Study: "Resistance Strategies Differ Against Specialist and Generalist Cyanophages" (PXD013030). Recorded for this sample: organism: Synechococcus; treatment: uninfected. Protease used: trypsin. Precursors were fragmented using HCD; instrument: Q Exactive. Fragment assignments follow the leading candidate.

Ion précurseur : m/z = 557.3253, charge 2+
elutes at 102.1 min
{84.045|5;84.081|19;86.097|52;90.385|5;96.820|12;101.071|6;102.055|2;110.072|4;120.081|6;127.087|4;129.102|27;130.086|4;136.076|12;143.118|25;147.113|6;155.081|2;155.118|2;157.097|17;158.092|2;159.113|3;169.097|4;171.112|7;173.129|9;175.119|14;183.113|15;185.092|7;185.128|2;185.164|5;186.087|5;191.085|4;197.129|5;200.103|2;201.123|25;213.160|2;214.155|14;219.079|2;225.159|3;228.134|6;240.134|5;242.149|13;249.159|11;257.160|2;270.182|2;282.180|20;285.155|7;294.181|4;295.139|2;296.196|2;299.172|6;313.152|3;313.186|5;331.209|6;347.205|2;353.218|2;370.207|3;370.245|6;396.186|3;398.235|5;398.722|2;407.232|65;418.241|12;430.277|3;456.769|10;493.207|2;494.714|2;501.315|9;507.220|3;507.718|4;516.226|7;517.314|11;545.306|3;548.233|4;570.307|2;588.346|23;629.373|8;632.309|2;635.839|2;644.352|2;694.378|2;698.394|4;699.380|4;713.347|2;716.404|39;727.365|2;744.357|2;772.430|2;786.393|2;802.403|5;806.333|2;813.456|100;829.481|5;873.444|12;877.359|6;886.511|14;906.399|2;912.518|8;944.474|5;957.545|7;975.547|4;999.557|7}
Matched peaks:
- y1 +R, 175.119
- y3 +TA, 347.205
- y4 +A, 418.241
- y5 +V, 517.314
- y6 +A, 588.346
- y7 +Q, 716.404
- y8 +L, 829.481
- y9 +G, 886.511
- y10 +A, 957.545
- b2 +GV, 157.097
- b3 +A, 228.134
- b4 +G, 285.155
- b5 +L, 398.235
- y1-NH3, 158.092
- y7-H2O, 698.394
- y7-NH3, 699.380
- a2, 129.102
- a4, 257.160
- a5, 370.245
- int AGL, 242.149
- int GLQ, 299.172
- int LQA, 313.186
- int AGLQ, 370.207
- imm. Q-NH3, 84.045
- imm. L/I, 86.097
- imm. Q, 101.071
Leading candidate: GVAGLQAVATAR
Estimated confidence: 90%
Formula: C47H84N16O15
Monoisotopic mass: 1112.6302 Da
Precursor mass error: +5.2 ppm
Neutral mass: 1112.636 Da
Specificity: one end was not made by the enzyme
Order not shown by the fragments: G1-V2, T10-A11
Apparently also in the isolation window: ISVPSQAVGVR, charge 2, m/z 556.82; its peaks: b2 201.123, y3 331.209, y4 430.277, y5 501.315, y6 629.373, y8 813.456, y10 999.557